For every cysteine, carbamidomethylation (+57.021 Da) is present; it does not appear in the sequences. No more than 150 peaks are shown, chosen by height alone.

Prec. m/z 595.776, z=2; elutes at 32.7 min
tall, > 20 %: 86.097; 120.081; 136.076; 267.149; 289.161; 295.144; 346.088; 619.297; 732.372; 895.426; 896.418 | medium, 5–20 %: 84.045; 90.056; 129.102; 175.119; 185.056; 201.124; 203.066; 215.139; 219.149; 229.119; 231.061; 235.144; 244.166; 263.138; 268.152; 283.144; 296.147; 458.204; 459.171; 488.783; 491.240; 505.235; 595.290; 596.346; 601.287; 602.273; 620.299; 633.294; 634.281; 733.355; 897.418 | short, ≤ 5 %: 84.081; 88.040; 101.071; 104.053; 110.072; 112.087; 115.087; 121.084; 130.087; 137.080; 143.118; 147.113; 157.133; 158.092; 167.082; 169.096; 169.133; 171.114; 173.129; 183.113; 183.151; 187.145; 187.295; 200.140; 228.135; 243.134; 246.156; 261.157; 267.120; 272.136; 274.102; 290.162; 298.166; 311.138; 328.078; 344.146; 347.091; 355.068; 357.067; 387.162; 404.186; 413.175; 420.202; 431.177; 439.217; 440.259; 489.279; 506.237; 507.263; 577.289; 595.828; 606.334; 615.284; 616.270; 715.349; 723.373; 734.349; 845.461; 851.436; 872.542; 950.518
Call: DDDLIQAMNR 0.99
Mods: none | Elemental formula: C47H79N15O19S | Monoisotopic mass: 1189.5397 Da | Bonds covered: 8 of 9 | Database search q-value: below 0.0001 | Source protein: Tetratricopeptide repeat protein (MXAN_4870, Q1D2U5) | Position in protein: 148-157 | Organism: Myxococcus xanthus | Neutral mass: 1189.537 Da
What each peak is:
- y1, 175.119
- y2, 289.161
- y3, 420.202
- y4, 491.240
- y5, 619.297
- y7, 845.461
- b2, 231.061
- b3, 346.088
- b4, 459.171
- y1-NH3, 158.092
- y2-NH3, 272.136
- y5-NH3, 602.273
- y6-NH3, 715.349
- b3-H2O, 328.078
- a1, 88.040
- a2, 203.066
- a4, 431.177
- int(DDL), 344.146
- imm. Q-NH3, 84.045
- imm. L/I, 86.097
- imm. Q, 101.071
- imm. M, 104.053
- imm. R-NH3, 112.087
- y2 isotope, 290.162
- b3 isotope, 347.091
- y5 isotope, 620.299
Probably co-isolated: FFYVQTDGGR [z=2] - b2 295.144, y4 404.186, b3 458.204, y5 505.235, y6 633.294, y8 895.426

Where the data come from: Sampled organism(s): Myxococcus xanthus DK 1622. Recorded for this sample: strain: DK1622 derivative. Proteins were digested with trypsin. Measurements were performed with Q Exactive as the instrument.